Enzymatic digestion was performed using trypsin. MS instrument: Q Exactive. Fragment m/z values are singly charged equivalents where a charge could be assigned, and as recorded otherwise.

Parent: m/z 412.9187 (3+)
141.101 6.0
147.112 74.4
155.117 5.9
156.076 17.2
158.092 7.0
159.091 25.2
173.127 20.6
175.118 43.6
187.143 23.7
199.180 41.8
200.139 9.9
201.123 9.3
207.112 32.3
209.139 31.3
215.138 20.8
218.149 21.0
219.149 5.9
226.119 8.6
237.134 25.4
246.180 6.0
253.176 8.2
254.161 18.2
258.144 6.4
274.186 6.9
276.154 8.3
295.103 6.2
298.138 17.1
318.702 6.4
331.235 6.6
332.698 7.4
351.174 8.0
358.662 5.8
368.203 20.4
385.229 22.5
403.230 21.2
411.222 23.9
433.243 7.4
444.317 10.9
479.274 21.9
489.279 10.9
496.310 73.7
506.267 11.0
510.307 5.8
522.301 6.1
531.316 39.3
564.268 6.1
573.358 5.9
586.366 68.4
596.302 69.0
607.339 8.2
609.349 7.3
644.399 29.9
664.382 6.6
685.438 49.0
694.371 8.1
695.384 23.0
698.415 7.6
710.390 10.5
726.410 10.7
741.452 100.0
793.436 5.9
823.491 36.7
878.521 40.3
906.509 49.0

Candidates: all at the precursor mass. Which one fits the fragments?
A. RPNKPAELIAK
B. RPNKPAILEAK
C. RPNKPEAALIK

The answer is A, RPNKPAELIAK. The matched b and y ions number 14 for A, 10 for B and 9 for C.

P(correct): 0.99
Annotation:
147.112  y1
218.149  y2
331.235  y3
444.317  y4
573.358  y5
644.399  y6
741.452  y7
254.161  b2
368.203  b3
664.382  b6
332.698  b6++
793.436  b7
906.509  b8
510.307  b9++
200.139  y2-H2O
201.123  y2-NH3
237.134  b2-NH3
351.174  b3-NH3
479.274  b4-NH3
878.521  a8
298.138  internal-PAE
411.222  internal-PAEL